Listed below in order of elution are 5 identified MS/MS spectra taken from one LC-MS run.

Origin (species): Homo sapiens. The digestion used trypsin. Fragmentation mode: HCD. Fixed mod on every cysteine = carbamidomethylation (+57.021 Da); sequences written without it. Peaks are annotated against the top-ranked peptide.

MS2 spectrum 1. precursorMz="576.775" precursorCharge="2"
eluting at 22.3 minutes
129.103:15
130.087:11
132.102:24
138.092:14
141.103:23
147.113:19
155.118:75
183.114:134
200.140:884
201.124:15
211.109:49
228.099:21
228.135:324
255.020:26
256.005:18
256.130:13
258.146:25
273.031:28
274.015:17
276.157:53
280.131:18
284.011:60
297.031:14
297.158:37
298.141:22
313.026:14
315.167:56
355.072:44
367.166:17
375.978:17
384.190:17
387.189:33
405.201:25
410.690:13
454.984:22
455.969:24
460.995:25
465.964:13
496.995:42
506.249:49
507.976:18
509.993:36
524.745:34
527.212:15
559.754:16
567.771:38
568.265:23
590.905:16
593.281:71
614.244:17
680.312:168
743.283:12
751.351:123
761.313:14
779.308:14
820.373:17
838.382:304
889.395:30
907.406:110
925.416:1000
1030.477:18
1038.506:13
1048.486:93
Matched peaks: y9 = 925.416; a2 = 200.140; b2 = 228.135; y8 = 838.382; y6 = 680.312; int(LS-H2O) = 183.114; y7 = 751.351; y9-H2O = 907.406; y5 = 593.281; b3 = 315.167; y2 = 276.157; b2-NH3 = 211.109; y4 = 506.249; precursor-H2O++ = 567.771; b3-H2O = 297.158; y3-H2O = 387.189; y2-H2O = 258.146; y3 = 405.201; precursor-NH3++ = 568.265; b3-NH3 = 298.141; y1 = 147.113; y8-H2O = 820.373; b4-H2O = 384.190; y1-H2O = 129.103; int(LS) = 201.124; y8-H2O++ = 410.690; y10 = 1038.506; y1-NH3 = 130.087
Proposed sequence: NLSSASSTEEK - 99%
Formula: C45H77N13O22
Calculated monoisotopic mass: 1151.5306 Da
Share of listed intensity explained: 80%
Species: Homo sapiens

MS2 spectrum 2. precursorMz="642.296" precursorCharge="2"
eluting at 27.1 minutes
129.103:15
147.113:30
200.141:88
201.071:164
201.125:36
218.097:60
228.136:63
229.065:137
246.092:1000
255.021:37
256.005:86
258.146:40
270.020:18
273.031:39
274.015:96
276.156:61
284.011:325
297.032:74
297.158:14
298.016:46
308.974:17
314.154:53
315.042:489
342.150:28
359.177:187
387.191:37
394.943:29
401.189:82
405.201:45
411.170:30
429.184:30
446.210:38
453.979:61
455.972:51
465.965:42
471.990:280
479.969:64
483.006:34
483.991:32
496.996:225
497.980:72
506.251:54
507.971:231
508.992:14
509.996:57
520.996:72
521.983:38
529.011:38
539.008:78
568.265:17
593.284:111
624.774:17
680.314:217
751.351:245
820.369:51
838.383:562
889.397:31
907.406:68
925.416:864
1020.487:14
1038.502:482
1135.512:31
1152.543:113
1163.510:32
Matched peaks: b2 = 246.092; y9 = 925.416; y8 = 838.383; y10 = 1038.502; y7 = 751.351; y6 = 680.314; b3 = 359.177; b2-NH3 = 229.065; y11 = 1152.543; y5 = 593.284; int(NL-CO) = 200.141; y9-H2O = 907.406; int(NL) = 228.136; y2 = 276.156; a2 = 218.097; y4 = 506.251; y8-H2O = 820.369; y3 = 405.201; y2-H2O = 258.146; b4 = 446.210; y3-H2O = 387.191; int(LS) = 201.125; y11-NH3 = 1135.512; b4-NH3 = 429.184; y1 = 147.113; b3-NH3 = 342.150; y11-NH3++ = 568.265; y1-H2O = 129.103; y10-H2O = 1020.487
Proposed sequence: MNLSSASSTEEK - 99%
Formula: C50H86N14O23S
Calculated monoisotopic mass: 1282.5711 Da
Share of listed intensity explained: 61%
Species: Homo sapiens

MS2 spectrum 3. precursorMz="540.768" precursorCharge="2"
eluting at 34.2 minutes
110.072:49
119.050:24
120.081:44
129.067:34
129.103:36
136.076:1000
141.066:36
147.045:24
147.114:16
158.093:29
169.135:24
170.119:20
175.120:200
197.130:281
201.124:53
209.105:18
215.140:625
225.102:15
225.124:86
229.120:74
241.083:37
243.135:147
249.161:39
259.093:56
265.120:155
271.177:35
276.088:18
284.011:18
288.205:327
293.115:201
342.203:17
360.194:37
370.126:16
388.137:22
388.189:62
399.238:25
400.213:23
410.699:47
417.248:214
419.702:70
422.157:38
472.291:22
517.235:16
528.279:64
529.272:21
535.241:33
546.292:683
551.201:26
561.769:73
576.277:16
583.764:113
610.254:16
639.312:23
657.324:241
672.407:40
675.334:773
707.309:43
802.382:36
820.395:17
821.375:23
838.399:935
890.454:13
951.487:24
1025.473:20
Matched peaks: immonium Y = 136.076; y6 = 838.399; y5 = 675.334; y4 = 546.292; a2 = 215.140; y2 = 288.205; y5-H2O = 657.324; y3 = 417.248; int(YE) = 293.115; y1 = 175.120; int(YE-CO) = 265.120; b2 = 243.135; b2-H2O = 225.124; y6++ = 419.702; y4-H2O = 528.279; b3-H2O = 388.189; int(EE) = 259.093; y6-H2O++ = 410.699; int(YEE) = 422.157; int(EE-H2O) = 241.083; y2-NH3 = 271.177; b4 = 535.241; y1-NH3 = 158.093; int(YEEE) = 551.201; y3-H2O = 399.238; y7 = 951.487; y6-NH3 = 821.375; int(EEE) = 388.137; y6-H2O = 820.395; b4-H2O = 517.235; int(EEE-H2O) = 370.126
Proposed sequence: Q[Deamidated]LYEEEIR - 99%
Formula: C47H73N11O18
Calculated monoisotopic mass: 1079.5135 Da
Share of listed intensity explained: 82%
Species: Homo sapiens

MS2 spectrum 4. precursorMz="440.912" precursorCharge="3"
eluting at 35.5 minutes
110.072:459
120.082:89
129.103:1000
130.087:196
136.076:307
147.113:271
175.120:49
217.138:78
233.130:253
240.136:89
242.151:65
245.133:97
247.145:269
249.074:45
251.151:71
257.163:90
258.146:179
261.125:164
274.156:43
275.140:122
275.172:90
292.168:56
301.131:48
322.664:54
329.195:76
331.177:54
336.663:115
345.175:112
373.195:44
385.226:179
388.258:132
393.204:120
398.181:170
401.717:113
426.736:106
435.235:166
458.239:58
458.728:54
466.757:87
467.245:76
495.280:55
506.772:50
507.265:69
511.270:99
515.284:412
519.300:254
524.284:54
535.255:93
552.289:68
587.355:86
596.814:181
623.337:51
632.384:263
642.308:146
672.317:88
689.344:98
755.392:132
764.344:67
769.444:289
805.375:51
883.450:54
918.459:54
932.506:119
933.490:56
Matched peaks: y1-H2O = 129.103; immonium H = 110.072; y8++ = 515.284; immonium Y = 136.076; y6 = 769.444; y1 = 147.113; y5 = 632.384; y4 = 519.300; int(YP-CO) = 233.130; y1-NH3 = 130.087; y9++ = 596.814; y6++ = 385.226; y2-NH3 = 258.146; int(PYH) = 398.181; precursor-NH3+++ = 435.235; int(YP) = 261.125; int(PYHLM) = 642.308; int(PYHLML) = 755.392; y3 = 388.258; b2-NH3 = 275.140; b6-NH3++ = 393.204; y7 = 932.506; b5-NH3++ = 336.663; b6++ = 401.717; b5++ = 345.175; int(PYHL) = 511.270; b5 = 689.344; int(LM) = 245.133; b4-NH3 = 535.255; y2 = 275.172; y2-H2O = 257.163; b5-NH3 = 672.317; y7++ = 466.757; int(LM-CO) = 217.138; int(HL) = 251.151; b4 = 552.289; int(LQ) = 242.151; b7-H2O++ = 458.239; b2 = 292.168; int(HLML) = 495.280; b7-NH3++ = 458.728; y8-NH3++ = 506.772; int(YH) = 301.131; int(MLQ) = 373.195; b2-H2O = 274.156
Proposed sequence: KYPYHLMLQK - 99%
Formula: C63H97N15O14S
Calculated monoisotopic mass: 1319.7060 Da
Share of listed intensity explained: 83%
Species: Homo sapiens

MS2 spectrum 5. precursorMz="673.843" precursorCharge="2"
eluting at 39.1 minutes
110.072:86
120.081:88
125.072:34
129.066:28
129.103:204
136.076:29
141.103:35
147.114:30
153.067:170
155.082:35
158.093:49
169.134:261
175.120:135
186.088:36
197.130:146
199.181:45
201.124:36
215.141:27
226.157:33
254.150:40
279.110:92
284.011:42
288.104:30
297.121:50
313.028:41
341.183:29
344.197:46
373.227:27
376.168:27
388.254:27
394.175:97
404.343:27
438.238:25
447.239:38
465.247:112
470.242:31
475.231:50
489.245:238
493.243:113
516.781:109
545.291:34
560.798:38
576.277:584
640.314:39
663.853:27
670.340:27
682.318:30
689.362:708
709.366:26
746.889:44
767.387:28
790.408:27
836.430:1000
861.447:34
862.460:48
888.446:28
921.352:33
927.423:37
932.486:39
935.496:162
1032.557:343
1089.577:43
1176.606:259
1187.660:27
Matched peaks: y7 = 836.430; y6 = 689.362; y5 = 576.277; y9 = 1032.557; int(PV-CO) = 169.134; y11 = 1176.606; y4 = 489.245; b2-H2O = 153.067; y8 = 935.496; int(PV) = 197.130; y1 = 175.120; b6-H2O = 493.243; y9++ = 516.781; b5-H2O = 394.175; immonium F = 120.081; b4-H2O = 297.121; y1-NH3 = 158.093; int(PVF) = 344.197; y10 = 1089.577; int(GPV) = 254.150; b7-H2O = 640.314; int(LS) = 201.124; int(GQ) = 186.088; int(GP) = 155.082; y10++ = 545.291; int(SGPV) = 341.183
Proposed sequence: [Acetyl]-AGSGPVFLSGQER - 99%
Formula: C58H91N17O20
Calculated monoisotopic mass: 1345.6626 Da
Share of listed intensity explained: 75%
Species: Homo sapiens